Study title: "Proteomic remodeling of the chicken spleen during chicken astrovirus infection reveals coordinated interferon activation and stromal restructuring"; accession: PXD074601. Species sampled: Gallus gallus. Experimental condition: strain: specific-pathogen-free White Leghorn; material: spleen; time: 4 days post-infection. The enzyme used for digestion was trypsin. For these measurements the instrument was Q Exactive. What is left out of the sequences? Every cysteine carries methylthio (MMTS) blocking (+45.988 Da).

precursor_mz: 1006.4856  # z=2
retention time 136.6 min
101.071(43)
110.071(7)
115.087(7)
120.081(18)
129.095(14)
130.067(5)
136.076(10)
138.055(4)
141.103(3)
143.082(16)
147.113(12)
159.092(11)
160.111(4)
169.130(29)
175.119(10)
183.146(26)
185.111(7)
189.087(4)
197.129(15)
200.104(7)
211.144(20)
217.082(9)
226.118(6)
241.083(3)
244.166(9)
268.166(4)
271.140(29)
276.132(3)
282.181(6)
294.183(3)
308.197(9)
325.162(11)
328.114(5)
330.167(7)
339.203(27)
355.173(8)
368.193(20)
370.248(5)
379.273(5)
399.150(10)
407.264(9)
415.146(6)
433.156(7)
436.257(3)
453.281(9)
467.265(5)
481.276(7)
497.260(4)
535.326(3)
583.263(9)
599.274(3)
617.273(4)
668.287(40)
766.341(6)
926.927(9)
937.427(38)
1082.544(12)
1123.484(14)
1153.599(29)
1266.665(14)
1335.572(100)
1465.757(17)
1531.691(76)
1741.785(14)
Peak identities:
| m/z | ion |
|---|---|
| 147.113 | y1 |
| 583.263 | y5 |
| 937.427 | y8 |
| 1123.484 | y10 |
| 1335.572 | y12 |
| 668.287 | y12++ |
| 1531.691 | y14 |
| 766.341 | y14++ |
| 143.082 | b2 |
| 271.140 | b3 |
| 368.193 | b4 |
| 481.276 | b5 |
| 926.927 | y17-NH3++ |
| 115.087 | a2 |
| 453.281 | a5 |
| 197.129 | PV internal |
| 200.104 | AQ internal |
| 211.144 | PL internal |
| 226.118 | QP internal |
| 294.183 | PVP internal |
| 308.197 | PLP internal |
| 328.114 | PDD internal |
| 339.203 | QPL internal |
| 355.173 | PAW internal |
| 399.150 | PDDA internal |
| 407.264 | PLPV internal |
| 436.257 | QPLP internal |
| 101.071 | imm(Q) |
| 159.092 | imm(W) |
Likeliest peptide: AAQPLPVPDDAPAWSSCLK 0.99
PTMs: only the fixed ones | Calculated monoisotopic mass: 2010.9543 Da | Error: +1.2 ppm | Share of listed intensity explained: 64% | Bond coverage: 9 of 18 | From protein: Synaptopodin (SYNPO, A0A8V0YQQ2) | Position in protein: 630-648